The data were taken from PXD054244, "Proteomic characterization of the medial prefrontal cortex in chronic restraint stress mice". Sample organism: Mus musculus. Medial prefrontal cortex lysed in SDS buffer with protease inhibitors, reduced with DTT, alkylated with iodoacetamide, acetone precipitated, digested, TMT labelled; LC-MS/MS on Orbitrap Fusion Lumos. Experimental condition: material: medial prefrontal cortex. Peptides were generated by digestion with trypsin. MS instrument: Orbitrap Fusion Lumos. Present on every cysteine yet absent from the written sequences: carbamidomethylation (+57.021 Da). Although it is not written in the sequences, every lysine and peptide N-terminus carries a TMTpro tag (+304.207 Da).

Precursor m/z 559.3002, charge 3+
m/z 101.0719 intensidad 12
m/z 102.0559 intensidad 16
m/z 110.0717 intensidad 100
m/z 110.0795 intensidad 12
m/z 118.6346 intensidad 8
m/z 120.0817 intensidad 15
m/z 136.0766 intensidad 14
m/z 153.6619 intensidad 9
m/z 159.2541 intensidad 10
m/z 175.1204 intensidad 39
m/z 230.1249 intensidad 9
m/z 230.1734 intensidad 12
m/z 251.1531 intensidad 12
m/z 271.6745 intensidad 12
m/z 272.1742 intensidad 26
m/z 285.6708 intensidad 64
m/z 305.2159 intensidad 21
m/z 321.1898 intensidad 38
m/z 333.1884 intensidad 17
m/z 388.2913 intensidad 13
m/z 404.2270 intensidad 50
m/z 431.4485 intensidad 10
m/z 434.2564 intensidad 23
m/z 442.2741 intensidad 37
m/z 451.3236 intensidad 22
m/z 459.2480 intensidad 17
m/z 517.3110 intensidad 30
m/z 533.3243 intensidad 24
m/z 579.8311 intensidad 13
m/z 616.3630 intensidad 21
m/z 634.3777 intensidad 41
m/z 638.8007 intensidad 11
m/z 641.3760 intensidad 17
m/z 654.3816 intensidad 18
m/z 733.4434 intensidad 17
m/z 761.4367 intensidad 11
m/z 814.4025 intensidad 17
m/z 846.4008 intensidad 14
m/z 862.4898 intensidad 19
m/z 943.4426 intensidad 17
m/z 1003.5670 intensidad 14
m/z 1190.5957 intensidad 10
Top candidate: EVTVECHIAGTR (prob. 0.99)
PTMs: only the fixed ones
Calculated mass: 1674.8684 Da
Precursor error: +6.2 ppm
Intensity explained: 51%
Neutral mass: 1674.879 Da
Order not shown by the fragments: C6-H7, G10-T11
Marked peaks:
102.0559	imm E
110.0717	imm H
175.1204	y1
251.1531	HI internal
305.2159	cleaved tag
333.1884	y3
404.2270	y4
434.2564	b1
517.3110	y5
533.3243	b2
616.3630	b3-H2O
634.3777	b3
733.4434	b4
814.4025	y7
862.4898	b5
943.4426	y8